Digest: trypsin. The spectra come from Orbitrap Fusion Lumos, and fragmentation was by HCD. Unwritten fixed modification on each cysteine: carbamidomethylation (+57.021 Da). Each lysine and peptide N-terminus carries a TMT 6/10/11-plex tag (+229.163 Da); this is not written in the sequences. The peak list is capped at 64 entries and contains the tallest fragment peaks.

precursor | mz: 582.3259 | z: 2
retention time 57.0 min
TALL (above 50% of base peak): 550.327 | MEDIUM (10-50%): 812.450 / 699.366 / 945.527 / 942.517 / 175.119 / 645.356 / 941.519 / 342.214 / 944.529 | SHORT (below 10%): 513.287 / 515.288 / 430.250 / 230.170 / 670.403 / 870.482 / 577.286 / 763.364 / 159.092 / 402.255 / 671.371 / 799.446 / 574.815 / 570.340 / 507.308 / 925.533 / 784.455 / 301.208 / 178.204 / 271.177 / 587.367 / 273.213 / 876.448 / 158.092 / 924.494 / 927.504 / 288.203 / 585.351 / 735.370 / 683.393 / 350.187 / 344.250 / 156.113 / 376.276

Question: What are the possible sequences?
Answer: AEM(+15.99)WLIR
Posterior probability: 99%

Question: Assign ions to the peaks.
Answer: [(550.33, "precursor-CH4SO++"), (812.45, "b5-CH4SO"), (699.37, "b4-CH4SO"), (175.12, "y1"), (513.29, "b3-CH4SO"), (430.25, "b2"), (230.17, "intact tag"), (670.40, "y5-CH4SO"), (577.29, "b3"), (763.36, "b4"), (159.09, "imm(W)"), (402.26, "a2"), (799.45, "y6-CH4SO"), (570.34, "y4-NH3"), (925.53, "b6-CH4SO"), (301.21, "b1"), (271.18, "y2-NH3"), (587.37, "y4"), (273.21, "a1"), (876.45, "b5"), (158.09, "y1-NH3"), (288.20, "y2"), (735.37, "a4")]

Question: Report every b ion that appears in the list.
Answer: b1, b2, b3, b4 and b5.